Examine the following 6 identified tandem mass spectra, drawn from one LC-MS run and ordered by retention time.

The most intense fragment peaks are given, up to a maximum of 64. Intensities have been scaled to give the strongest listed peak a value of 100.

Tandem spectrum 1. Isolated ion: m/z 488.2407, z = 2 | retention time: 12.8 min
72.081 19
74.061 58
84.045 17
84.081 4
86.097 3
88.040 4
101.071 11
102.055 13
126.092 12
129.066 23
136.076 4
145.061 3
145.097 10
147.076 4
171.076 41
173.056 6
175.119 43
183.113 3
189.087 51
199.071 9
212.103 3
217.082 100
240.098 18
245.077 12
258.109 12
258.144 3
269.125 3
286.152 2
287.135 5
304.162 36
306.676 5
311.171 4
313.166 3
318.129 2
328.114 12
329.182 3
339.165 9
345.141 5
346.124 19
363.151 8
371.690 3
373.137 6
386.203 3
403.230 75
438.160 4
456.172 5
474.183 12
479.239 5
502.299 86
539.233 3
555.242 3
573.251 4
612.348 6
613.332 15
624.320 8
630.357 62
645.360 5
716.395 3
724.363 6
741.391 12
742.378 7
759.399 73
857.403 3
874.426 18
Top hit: TDEQVVER
Certainty: 99%
What each peak is: 175.12 y1; 304.16 y2; 403.23 y3; 502.30 y4; 630.36 y5; 759.40 y6; 874.43 y7; 217.08 b2; 346.12 b3; 474.18 b4; 573.25 b5; 286.15 y2-H2O; 287.14 y2-NH3; 386.20 y3-NH3; 612.35 y5-H2O; 613.33 y5-NH3; 306.68 y5-H2O²⁺; 741.39 y6-H2O; 742.38 y6-NH3; 371.69 y6-NH3²⁺; 857.40 y7-NH3; 199.07 b2-H2O; 328.11 b3-H2O; 456.17 b4-H2O; 555.24 b5-H2O; 74.06 a1; 189.09 a2; 318.13 a3; 479.24 precursor-H2O²⁺; 240.10 int(EQ-H2O); 245.08 int(DE); 258.11 int(EQ); 373.14 int(DEQ); 72.08 immonium V; 84.05 immonium E-H2O; 88.04 immonium D; 101.07 immonium Q; 102.06 immonium E

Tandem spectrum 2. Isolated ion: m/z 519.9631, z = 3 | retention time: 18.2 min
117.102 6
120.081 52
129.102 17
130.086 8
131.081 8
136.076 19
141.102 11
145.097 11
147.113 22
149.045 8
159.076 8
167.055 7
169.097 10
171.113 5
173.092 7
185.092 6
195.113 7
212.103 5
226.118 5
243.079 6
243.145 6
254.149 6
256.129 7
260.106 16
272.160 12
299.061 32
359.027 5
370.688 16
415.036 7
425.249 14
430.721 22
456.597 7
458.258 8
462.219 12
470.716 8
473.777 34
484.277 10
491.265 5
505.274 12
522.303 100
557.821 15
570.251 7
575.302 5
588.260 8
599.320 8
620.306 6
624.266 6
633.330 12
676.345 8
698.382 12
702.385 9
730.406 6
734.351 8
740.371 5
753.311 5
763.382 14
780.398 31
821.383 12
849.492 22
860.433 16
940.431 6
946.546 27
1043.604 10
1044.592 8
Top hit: ATTGLAPPPPRPAPSK
Certainty: 90%
What each peak is: 147.11 y1; 849.49 y8; 425.25 y8²⁺; 946.55 y9; 473.78 y9²⁺; 1043.60 y10; 522.30 y10²⁺; 557.82 y11²⁺; 173.09 b2; 129.10 y1-H2O; 130.09 y1-NH3; 256.13 b3-H2O; 145.10 a2; 254.15 int(TGL-H2O); 272.16 int(TGL)

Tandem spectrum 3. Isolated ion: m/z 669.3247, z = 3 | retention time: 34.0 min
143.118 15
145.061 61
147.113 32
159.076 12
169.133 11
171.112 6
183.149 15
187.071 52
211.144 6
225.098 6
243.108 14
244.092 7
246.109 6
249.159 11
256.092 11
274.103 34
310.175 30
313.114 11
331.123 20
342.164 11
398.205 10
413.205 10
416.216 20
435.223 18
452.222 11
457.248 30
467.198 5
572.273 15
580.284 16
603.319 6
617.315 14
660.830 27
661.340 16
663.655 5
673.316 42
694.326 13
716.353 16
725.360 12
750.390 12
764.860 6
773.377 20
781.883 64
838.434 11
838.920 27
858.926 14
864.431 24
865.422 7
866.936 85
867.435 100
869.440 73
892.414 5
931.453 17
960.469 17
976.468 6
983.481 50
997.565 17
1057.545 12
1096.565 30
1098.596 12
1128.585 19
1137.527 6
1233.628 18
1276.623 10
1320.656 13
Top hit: SGEGLNQSHLNPVTDFYK
Certainty: 99%
What each peak is: 147.11 y1; 310.18 y2; 457.25 y3; 572.27 y4; 673.32 y5; 869.44 y7; 435.22 y7²⁺; 983.48 y8; 1096.57 y9; 1233.63 y10; 617.32 y10²⁺; 1320.66 y11; 660.83 y11²⁺; 781.88 y13²⁺; 838.43 y14²⁺; 866.94 y15²⁺; 931.45 y16²⁺; 145.06 b2; 274.10 b3; 331.12 b4; 1137.53 b11; 716.35 y12-NH3²⁺; 773.38 y13-NH3²⁺; 256.09 b3-H2O; 313.11 b4-H2O; 246.11 a3; 663.66 precursor-NH3³⁺; 143.12 int(GL-CO); 159.08 int(GE-CO); 171.11 int(GL); 187.07 int(GE); 225.10 int(SH); 243.11 int(NQ); 244.09 int(GEG); 413.21 int(PVTD); 452.22 int(SHLN); 467.20 int(NQSH); 867.44 y15²⁺+i

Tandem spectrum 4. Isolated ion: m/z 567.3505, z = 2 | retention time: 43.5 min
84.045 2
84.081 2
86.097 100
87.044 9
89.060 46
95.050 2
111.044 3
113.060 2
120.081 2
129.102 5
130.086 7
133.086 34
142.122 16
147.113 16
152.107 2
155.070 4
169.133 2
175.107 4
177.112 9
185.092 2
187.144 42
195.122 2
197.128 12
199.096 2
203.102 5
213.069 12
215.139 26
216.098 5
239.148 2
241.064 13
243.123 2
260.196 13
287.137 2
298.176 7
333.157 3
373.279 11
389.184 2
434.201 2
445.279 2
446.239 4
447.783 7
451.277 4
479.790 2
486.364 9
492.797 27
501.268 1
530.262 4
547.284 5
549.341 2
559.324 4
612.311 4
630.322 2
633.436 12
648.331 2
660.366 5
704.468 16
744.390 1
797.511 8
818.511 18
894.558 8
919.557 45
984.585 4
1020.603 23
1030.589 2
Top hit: ITTNAFLILK
Certainty: 99%
What each peak is: 147.11 y1; 260.20 y2; 373.28 y3; 486.36 y4; 633.44 y5; 704.47 y6; 818.51 y7; 919.56 y8; 1020.60 y9; 215.14 b2; 501.27 b5; 648.33 b6; 129.10 y1-H2O; 130.09 y1-NH3; 451.28 y8-H2O²⁺; 197.13 b2-H2O; 298.18 b3-H2O; 630.32 b6-H2O; 744.39 b7-NH3; 187.14 a2; 175.11 int(TT-CO); 185.09 int(TT-H2O); 203.10 int(TT); 216.10 int(TN); 333.16 int(NAF); 434.20 int(TNAF); 445.28 int(AFLI); 446.24 int(NAFL); 84.08 immonium K-NH3; 86.10 immonium L/I; 120.08 immonium F

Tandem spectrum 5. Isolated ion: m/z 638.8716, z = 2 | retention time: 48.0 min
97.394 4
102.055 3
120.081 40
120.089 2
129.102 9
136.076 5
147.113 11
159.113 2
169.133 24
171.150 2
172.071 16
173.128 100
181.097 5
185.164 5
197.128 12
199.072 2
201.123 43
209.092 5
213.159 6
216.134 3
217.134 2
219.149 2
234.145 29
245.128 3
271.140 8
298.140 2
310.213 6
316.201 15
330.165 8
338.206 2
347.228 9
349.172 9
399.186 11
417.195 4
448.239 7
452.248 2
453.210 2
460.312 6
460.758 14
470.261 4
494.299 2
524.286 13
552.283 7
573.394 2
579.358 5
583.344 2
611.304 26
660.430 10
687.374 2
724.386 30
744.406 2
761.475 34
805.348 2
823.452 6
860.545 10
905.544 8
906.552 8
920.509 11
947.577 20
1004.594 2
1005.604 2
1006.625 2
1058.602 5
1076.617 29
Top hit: SIESVTSLLLSK
Certainty: 99%
What each peak is: 147.11 y1; 234.15 y2; 347.23 y3; 460.31 y4; 573.39 y5; 660.43 y6; 761.48 y7; 860.55 y8; 947.58 y9; 1076.62 y10; 201.12 b2; 330.17 b3; 417.20 b4; 129.10 y1-H2O; 216.13 y2-H2O; 1058.60 y10-H2O; 399.19 b4-H2O; 173.13 a2; 102.06 immonium E

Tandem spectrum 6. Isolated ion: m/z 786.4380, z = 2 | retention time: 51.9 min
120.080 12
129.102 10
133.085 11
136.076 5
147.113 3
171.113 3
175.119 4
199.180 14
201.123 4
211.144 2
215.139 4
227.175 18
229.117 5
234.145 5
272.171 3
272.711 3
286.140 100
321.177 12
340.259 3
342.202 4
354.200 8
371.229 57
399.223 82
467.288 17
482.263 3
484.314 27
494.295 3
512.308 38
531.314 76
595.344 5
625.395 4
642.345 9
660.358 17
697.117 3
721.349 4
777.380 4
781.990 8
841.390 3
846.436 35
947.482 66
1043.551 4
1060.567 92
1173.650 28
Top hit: IGDLIITWEPLSSK
Certainty: 99%
What each peak is: 147.11 y1; 234.15 y2; 321.18 y3; 531.31 y5; 660.36 y6; 846.44 y7; 947.48 y8; 1060.57 y9; 1173.65 y10; 171.11 b2; 286.14 b3; 399.22 b4; 512.31 b5; 625.40 b6; 129.10 y1-H2O; 642.35 y6-H2O; 494.30 b5-H2O; 371.23 a4; 484.31 a5; 199.18 int(LI-CO); 201.12 int(LS); 211.14 int(PL); 215.14 int(IT); 227.18 int(LI); 229.12 int(DL); 340.26 int(LII); 342.20 int(DLI)

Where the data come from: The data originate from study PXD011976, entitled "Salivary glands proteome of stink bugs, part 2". The sample was taken from Nezara viridula. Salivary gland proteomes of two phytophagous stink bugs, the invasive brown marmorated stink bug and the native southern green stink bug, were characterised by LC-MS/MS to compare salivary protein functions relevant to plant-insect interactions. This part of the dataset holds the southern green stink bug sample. Recorded for this sample: material: salivary glands; sex and stage: mature female; extract: soluble protein extract, trypsin digest. The proteins underwent trypsin digestion. What were the spectra measured on? Q Exactive Plus.